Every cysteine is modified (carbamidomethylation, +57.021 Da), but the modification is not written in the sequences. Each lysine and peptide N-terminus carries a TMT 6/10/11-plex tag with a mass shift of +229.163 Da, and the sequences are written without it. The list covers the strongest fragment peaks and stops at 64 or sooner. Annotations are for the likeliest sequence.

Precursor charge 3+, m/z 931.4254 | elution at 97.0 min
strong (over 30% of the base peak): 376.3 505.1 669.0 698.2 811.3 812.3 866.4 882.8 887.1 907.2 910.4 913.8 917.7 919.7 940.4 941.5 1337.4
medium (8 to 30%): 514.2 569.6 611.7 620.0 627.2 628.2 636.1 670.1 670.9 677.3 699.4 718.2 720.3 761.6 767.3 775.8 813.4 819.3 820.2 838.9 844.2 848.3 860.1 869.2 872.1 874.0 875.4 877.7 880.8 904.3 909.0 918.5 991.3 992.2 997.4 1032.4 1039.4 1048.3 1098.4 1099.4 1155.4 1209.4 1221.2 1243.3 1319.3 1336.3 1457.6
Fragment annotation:
376.3 y1
505.1 y2
677.3 y4
844.2 y5
991.3 y6
1221.2 y8
1336.3 y9
718.2 y10++
775.8 y11++
819.3 y12++
1048.3 y17++
514.2 b3
627.2 b4
698.2 b5
811.3 b6
940.4 b7
997.4 b8
1098.4 b9
1155.4 b10
1319.3 y9-NH3
1337.4 y10-H3PO4
877.7 y15-H3PO4++
669.0 y9++ or y10-H3PO4++
699.4 b5 isotope
812.3 b6 isotope
Rank 1: NGILAIEGTGSDVDDDM[Oxidation]S[Phospho]GDEK [highly likely, 90%]; NGILAIEGTGS[Phospho]DVDDDM[Oxidation]SGDEK [less likely, 5%]
Elemental formula: C105[13C]8H185N26[15N]2O49PS; Monoisotopic mass: 2791.2513 Da; Error: +1.1 ppm; Intensity explained: 40%; Bonds covered: 17 of 21; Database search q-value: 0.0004; Residues whose order the peaks leave open: N1-I3, G19-D20

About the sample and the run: The biological source of the sample is Mus musculus. Recorded for this sample: strain: Collaborative Cross strains (mixed in multiplex); material: liver; treatment: fasted 6 hours; extract: Fe-NTA phosphopeptide enrichment; multiplexed samples: male and female mice of 58 Collaborative Cross strains plus pooled reference. Digestion of the proteins employed trypsin. These are CID spectra. Expect fragment mass errors of up to 0.5 m/z.